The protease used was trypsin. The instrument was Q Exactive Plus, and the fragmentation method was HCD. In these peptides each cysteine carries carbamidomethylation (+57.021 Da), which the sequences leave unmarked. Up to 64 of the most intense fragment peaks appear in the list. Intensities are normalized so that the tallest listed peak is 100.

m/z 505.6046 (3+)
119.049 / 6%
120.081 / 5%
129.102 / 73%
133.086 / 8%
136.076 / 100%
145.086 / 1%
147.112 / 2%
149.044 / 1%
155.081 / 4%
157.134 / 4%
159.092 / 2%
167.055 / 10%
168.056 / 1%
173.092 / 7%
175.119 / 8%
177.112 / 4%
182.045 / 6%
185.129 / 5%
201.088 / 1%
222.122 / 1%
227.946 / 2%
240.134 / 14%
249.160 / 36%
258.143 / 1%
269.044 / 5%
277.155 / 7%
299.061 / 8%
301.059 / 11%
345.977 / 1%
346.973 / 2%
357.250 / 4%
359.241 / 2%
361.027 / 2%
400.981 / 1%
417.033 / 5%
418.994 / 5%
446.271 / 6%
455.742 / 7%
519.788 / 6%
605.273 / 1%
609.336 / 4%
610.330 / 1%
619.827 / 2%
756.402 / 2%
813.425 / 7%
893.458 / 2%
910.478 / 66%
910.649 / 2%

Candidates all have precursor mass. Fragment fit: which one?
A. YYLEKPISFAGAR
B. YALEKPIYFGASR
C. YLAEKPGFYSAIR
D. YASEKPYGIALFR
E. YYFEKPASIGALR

Choice C (YLAEKPGFYSAIR).

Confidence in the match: almost certain
Ions assigned:
ion	m/z
immonium F	120.081
immonium Y	136.076
int(PG)	155.081
int(LA-CO)	157.134
int(AE-CO)	173.092
y1	175.119
int(LA)	185.129
int(AE)	201.088
int(EK-H2O)	240.134
a2	249.160
int(EK)	258.143
b2	277.155
y3	359.241
y4	446.271
y8^2	455.742
y9^2	519.788
y5	609.336
y11^2	619.827
y6	756.402
y7	813.425
y8-NH3	893.458
y8	910.478